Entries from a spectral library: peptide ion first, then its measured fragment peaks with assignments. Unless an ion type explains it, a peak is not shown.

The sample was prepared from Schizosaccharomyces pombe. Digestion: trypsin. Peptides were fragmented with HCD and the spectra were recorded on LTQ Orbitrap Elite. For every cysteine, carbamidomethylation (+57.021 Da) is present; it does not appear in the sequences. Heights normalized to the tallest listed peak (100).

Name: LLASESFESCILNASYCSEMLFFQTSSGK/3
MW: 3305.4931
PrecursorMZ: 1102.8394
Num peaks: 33
133.04 11 immonium C(cam)
136.08 20 immonium Y
199.18 24 a2
204.13 13 y2
227.18 27 b2
291.17 21 y3
298.21 15 b3
377.11 13 int. ESC
378.20 26 y4
479.24 30 y5
514.29 12 b5
590.28 12 y6-NH3
601.31 12 b6
607.30 34 y6
754.37 69 y7
761.34 18 y13(2+)
877.42 13 b8
884.41 14 y8-NH3
901.44 100 y8
1014.52 46 y9
1106.49 10 b10-H2O
1124.50 7 b10
1145.56 41 y10
1237.57 33 b11
1274.59 19 y11
1350.67 25 b12
1361.64 44 y12
1464.70 12 b13
1521.67 35 y13
1535.74 31 b14
1604.74 11 b15-H2O
1684.74 28 y14
1771.75 27 y15
Confidence: high

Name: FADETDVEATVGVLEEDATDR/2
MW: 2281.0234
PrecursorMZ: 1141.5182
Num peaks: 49
120.08 3 immonium F
175.12 4 y1
191.12 2 a2
219.11 2 b2
245.08 4 int. DE
290.15 3 y2
328.11 2 int. DET-H2O
334.14 8 b3
346.12 4 int. DET
391.19 3 y3
417.16 2 int. ADET
435.19 3 a4
445.19 3 int. ETDV
461.15 4 int. DETD
462.23 6 y4
463.18 8 b4
536.23 3 a5
546.22 5 b5-H2O
564.23 6 b5
577.26 6 y5
661.25 7 b6-H2O
679.26 21 b6
706.30 12 y6
750.33 6 a7
760.31 13 b7-H2O
778.32 24 b7
817.32 2 y7-H2O
835.34 18 y7
889.35 5 b8-H2O
907.37 18 b8
948.43 42 y8
960.39 6 b9-H2O
978.41 13 b9
1047.49 13 y9
1061.44 13 b10-H2O
1079.45 8 b10
1104.52 100 y10
1132.51 11 parent-H2O(2+)
1160.51 16 b11-H2O
1203.58 32 y11
1217.51 3 b12-H2O
1235.55 6 b12
1304.63 46 y12
1334.62 5 b13
1375.67 44 y13
1504.71 53 y14
1603.77 14 y15
1718.80 17 y16
1819.85 10 y17
Confidence: high